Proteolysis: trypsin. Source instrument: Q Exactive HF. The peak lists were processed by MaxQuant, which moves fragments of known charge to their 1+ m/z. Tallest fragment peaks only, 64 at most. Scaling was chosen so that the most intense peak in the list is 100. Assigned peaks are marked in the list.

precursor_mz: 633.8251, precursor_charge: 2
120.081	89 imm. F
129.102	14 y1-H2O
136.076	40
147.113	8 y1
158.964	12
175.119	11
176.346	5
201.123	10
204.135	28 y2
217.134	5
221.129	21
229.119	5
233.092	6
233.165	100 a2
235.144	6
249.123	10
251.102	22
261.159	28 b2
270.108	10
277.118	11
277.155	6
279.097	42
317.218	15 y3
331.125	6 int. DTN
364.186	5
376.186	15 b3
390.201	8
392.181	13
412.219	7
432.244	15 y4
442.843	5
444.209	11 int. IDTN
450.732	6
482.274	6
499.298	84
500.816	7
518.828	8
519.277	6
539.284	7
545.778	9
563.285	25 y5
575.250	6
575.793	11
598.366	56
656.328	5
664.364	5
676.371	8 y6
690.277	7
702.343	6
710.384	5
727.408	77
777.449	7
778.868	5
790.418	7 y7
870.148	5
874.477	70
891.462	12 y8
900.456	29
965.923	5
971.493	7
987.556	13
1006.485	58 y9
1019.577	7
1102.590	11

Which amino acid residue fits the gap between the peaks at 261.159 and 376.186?
Here the gap is 115.027, a match for aspartate (D) with its residue mass of 115.027.

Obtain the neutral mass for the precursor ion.
In daltons, 1265.636, from (m/z − 1.00728) × 2.

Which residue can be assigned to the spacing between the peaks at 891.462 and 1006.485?
The spacing of 115.023 matches aspartate (D), whose residue mass is 115.027.

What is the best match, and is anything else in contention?
FIDTNIMDIGK
Confidence: secure